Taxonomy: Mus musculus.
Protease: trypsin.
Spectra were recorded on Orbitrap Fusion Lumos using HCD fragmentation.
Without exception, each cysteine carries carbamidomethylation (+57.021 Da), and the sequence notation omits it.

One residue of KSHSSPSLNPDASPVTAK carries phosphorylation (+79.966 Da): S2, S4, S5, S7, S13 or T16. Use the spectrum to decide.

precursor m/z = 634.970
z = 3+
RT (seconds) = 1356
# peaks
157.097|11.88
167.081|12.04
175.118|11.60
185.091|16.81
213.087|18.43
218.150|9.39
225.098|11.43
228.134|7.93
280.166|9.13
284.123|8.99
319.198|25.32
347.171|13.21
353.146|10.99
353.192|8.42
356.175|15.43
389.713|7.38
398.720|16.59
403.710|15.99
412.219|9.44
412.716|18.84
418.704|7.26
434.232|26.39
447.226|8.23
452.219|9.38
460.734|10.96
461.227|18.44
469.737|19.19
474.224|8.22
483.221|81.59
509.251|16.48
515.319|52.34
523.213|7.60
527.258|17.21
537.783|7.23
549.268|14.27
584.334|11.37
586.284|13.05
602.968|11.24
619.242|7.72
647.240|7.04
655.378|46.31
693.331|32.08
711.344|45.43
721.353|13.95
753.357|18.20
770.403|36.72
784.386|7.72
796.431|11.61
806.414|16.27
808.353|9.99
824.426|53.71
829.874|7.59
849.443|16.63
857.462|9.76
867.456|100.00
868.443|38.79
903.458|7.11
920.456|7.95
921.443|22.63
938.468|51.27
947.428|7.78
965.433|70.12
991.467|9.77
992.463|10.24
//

S13 is the modified position, so the peptide reads KSHSSPSLNPDAS(ph)PVTAK. The fragment evidence, y3 at 319.198 and y5 at 515.319, agrees with S13 but not with T16. The signal assigned to y9 2+ at 483.221, b8 at 824.426 and y9 at 965.433 is compatible with S13 and not with S7. Putting the modification on S13 matches y9 2+ at 483.221, b8 at 824.426 and y9 at 965.433; putting it on S5 does not.

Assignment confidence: confident, 99%
Ion assignments: 867.456 y9-H3PO4, 483.221 y9 2+, 965.433 y9, 824.426 b8, 515.319 y5, 938.468 b9, 655.378 y7-H3PO4, 711.344 b7, 770.403 y8-H3PO4, 693.331 b7-H2O, 434.232 y9-H3PO4 2+, 319.198 y3, 921.443 b9-NH3, 469.737 b9 2+, 412.716 b8 2+, 461.227 b9-NH3 2+, 213.087 internal PD, 753.357 y7, 527.258 b5, 185.091 internal SP, 509.251 b5-H2O, 806.414 b8-H2O, 403.710 b8-H2O 2+, 356.175 b7 2+, 347.171 b7-H2O 2+, 167.081 internal SP-H2O, 157.097 internal SP-CO, 796.431 a8, 225.098 internal SH, 584.334 y6-H3PO4, 460.734 b9-H2O 2+, 412.219 internal PSLN, 218.150 y2, 284.123 internal PDA, 353.192 b3, 920.456 b9-H2O, 228.134 internal LN, 947.428 y9-H2O, 647.240 internal PDAS(ph)PV